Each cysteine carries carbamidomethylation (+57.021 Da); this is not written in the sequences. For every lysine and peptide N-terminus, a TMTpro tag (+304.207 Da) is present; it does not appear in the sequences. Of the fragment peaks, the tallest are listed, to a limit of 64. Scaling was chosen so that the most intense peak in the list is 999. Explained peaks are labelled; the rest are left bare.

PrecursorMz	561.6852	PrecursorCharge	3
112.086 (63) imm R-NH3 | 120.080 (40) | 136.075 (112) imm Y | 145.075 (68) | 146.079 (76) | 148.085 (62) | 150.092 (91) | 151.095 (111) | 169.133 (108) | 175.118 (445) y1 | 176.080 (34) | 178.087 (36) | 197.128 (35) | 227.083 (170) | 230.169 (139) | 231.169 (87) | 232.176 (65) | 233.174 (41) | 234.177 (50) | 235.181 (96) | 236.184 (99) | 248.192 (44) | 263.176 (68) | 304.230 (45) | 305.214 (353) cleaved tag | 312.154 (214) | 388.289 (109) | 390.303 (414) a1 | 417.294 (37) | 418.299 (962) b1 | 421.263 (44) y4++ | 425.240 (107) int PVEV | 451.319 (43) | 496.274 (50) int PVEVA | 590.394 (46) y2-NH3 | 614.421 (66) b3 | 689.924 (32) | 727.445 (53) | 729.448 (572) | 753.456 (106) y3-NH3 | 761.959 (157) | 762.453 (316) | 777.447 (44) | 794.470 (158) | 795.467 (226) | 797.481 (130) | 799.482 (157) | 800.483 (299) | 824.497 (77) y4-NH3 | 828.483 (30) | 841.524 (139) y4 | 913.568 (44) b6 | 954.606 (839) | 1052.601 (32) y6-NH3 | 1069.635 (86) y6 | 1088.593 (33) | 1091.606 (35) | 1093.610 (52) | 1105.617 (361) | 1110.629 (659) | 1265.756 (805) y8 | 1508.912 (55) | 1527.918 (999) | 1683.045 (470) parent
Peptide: LPVEVAYKR
Assignment confidence: probable
Elemental formula: C66[13C]14H133N15[15N]4O19 | Theoretical neutral mass: 1682.0376 Da | Share of listed intensity explained: 38% | Bond coverage: 5 of 8 | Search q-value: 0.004 | Species: Rattus norvegicus | Neutral mass: 1682.034 Da

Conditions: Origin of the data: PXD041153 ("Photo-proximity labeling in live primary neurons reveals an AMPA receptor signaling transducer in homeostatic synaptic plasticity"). Sample: Rattus norvegicus. Sample details: material: primary neurons. The digesting enzyme was trypsin. Data acquired on Orbitrap Exploris 480. These are deconvoluted peaks, so an ion of higher charge, the precursor included, can appear at its 1+ m/z.